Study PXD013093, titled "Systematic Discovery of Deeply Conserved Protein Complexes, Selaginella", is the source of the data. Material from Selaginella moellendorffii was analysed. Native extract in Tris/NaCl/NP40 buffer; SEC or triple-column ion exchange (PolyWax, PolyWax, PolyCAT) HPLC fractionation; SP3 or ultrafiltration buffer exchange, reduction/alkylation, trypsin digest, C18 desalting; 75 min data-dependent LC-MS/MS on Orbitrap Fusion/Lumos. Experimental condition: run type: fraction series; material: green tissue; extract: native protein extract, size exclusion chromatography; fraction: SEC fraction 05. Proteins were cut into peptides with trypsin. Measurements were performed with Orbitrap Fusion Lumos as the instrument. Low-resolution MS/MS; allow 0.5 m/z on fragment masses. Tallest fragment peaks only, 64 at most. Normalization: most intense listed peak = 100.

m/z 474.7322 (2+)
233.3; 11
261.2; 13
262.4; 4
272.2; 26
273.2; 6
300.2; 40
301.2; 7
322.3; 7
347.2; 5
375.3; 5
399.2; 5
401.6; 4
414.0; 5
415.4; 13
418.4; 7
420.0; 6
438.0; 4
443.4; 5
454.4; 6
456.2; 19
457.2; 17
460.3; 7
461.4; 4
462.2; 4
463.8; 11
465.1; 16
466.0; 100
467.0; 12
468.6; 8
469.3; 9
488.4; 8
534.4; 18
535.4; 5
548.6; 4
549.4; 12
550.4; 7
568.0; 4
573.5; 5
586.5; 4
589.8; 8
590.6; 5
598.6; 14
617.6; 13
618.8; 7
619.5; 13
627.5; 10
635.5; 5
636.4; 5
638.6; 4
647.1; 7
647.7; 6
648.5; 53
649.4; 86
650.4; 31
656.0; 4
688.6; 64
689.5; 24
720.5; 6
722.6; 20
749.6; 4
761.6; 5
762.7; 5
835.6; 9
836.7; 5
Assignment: LWDPDFR, probability 80%; anything else, probability 20%
Observed mass: 947.450 Da
Marked peaks: 466.0 parent-H2O++, 649.4 y5, 300.2 b2, 650.4 y5 isotope, 272.2 a2, 534.4 y4, 415.4 b3, 627.5 b5, 835.6 y6, 322.3 y2, 836.7 y6 isotope, 535.4 y4 isotope